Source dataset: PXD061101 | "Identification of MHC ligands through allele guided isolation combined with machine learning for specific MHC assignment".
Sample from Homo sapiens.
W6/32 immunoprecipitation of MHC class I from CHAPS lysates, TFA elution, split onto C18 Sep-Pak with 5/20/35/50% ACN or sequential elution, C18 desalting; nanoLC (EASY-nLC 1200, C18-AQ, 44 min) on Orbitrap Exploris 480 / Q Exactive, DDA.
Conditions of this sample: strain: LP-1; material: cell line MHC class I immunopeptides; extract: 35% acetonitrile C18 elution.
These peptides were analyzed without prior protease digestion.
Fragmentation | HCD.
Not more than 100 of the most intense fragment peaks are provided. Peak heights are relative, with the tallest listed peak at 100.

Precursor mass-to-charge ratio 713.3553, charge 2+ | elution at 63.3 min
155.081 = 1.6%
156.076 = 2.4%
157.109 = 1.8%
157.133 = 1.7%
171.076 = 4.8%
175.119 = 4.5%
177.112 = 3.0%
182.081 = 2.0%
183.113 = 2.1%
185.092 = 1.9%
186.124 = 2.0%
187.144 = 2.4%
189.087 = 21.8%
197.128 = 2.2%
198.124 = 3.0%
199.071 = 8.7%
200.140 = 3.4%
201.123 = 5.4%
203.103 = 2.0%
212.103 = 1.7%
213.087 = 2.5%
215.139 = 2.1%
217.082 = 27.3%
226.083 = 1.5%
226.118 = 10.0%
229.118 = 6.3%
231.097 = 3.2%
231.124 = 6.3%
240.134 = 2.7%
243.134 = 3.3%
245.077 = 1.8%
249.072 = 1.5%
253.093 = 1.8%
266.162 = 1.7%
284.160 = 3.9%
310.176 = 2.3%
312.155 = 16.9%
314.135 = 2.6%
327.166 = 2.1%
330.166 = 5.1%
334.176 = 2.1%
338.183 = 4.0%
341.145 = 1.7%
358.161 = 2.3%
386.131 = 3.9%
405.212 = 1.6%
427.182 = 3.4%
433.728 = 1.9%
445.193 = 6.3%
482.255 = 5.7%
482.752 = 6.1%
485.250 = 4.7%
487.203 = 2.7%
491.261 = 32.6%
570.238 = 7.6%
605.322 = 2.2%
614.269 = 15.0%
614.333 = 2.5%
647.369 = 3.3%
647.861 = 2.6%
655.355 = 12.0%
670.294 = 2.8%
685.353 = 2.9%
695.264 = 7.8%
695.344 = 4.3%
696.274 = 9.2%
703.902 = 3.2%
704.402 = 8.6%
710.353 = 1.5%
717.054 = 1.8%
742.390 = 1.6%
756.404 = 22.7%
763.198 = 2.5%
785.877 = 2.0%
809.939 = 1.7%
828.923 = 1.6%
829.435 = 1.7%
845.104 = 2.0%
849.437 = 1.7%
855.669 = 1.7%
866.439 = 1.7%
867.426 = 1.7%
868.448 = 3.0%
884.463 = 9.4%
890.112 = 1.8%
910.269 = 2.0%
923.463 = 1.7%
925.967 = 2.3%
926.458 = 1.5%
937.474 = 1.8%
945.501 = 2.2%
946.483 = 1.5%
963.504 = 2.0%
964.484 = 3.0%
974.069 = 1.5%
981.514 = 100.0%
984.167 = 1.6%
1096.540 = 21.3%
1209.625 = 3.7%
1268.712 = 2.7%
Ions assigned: 175.119 y_1 +R; 338.183 y_2 +Y; 485.250 y_3 +F; 655.355 y_5 +GL; 756.404 y_6 +T; 884.463 y_7 +Q; 981.514 y_8 +P; 491.261 y_8++; 1096.540 y_9 +D; 1209.625 y_10 +L; 605.322 y_10++; 217.082 b_2 +DT; 330.166 b_3 +L; 445.193 b_4 +D; 157.109 y_1-H2O; 433.728 y_7-H2O++; 963.504 y_8-H2O; 964.484 y_8-NH3; 482.255 y_8-H2O++; 482.752 y_8-NH3++; 199.071 b_2-H2O; 312.155 b_3-H2O; 427.182 b_4-H2O; 189.087 a_2; 185.092 DP-CO internal; 187.144 TL-CO internal; 197.128 TL-H2O internal; 198.124 PQ-CO internal; 201.123 LD-CO internal; 213.087 DP internal; 215.139 TL internal; 226.118 PQ internal; 229.118 LD internal; 327.166 PQT internal; 341.145 DPQ internal
Suggested sequence: DTLDPQTGLFYR
Certainty: 0.99
Runners-up: none
Chemical formula: C64H96N16O21
Calculated monoisotopic mass: 1424.6936 Da
Cleavages seen: 9 of 11
Measured neutral mass: 1424.696 Da